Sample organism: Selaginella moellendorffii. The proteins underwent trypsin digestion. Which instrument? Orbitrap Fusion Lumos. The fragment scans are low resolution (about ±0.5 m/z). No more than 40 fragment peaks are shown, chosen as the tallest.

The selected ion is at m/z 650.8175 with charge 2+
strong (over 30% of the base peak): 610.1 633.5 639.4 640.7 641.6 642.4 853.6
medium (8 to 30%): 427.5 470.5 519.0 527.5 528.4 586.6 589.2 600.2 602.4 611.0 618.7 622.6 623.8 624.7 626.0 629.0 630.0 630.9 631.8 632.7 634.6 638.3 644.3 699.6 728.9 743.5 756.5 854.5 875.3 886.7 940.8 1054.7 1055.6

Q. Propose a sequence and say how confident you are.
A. FVNSPNDGPPTR - very high

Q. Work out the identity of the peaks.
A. y8++ at 427.5 | y4 at 470.5 | y5 at 527.5 | y7 at 756.5 | y8 at 853.6 | y8 isotope at 854.5 | y9 at 940.8 | y10 at 1054.7 | y10 isotope at 1055.6

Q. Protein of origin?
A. histone acetyltransferase (HAG1-2, D8R8P6), residues 438 to 449 (shared; other genes: 1).

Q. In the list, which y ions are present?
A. y4, y5, y7, y8, y9 and y10.

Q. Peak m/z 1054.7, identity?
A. The identity of the m/z 1054.7 peak is y10: the last 10 residues (NSPNDGPPTR), charge 1+.

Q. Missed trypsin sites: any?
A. None were missed.